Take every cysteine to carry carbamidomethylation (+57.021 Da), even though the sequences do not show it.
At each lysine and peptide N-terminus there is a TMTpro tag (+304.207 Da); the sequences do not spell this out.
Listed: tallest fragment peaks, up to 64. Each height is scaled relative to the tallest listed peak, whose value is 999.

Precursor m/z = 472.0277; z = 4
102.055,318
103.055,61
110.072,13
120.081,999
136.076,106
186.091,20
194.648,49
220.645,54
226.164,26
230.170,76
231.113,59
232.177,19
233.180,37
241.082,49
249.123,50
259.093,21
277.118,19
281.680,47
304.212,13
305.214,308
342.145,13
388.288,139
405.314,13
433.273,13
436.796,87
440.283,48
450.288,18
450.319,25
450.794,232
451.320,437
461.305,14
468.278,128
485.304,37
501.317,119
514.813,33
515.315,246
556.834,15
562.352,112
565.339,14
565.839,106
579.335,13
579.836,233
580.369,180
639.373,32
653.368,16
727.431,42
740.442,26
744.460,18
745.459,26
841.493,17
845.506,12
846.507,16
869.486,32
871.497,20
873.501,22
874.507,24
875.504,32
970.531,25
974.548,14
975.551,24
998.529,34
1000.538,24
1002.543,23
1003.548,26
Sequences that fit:
  YKEEFEK (99%)
Modified residues: only the fixed ones | Calculated monoisotopic mass: 1884.0815 Da | Mass error: +0.1 ppm | Intensity explained: 71% | Backbone bonds with an ion: 6 of 6 | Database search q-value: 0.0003 | Protein: LIM and SH3 domain protein 1 (LASP1, Q14847) | Location: 86-92 | Protein's organism: Homo sapiens | Precursor neutral mass: 1884.082 Da | Stretches of unproven order: none
Labelled peaks: 120.08: imm(F); 451.32: y1; 102.06: imm(E); 305.21: tag ion; 515.32: b3^2; 579.84: b4^2; 450.79: b2^2; 580.37: y2; 468.28: b1; 562.35: y2-H2O; 136.08: imm(Y); 249.12: EF-CO internal; 241.08: EE-H2O internal; 440.28: a1; 281.68: y2-H2O^2; 727.43: y3; 226.16: y1^2; 259.09: EE internal; 277.12: EF internal; 653.37: b5^2

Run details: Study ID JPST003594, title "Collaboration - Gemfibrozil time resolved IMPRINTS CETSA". Sample origin: Homo sapiens. The protease here was trypsin. These are HCD spectra acquired on Q Exactive.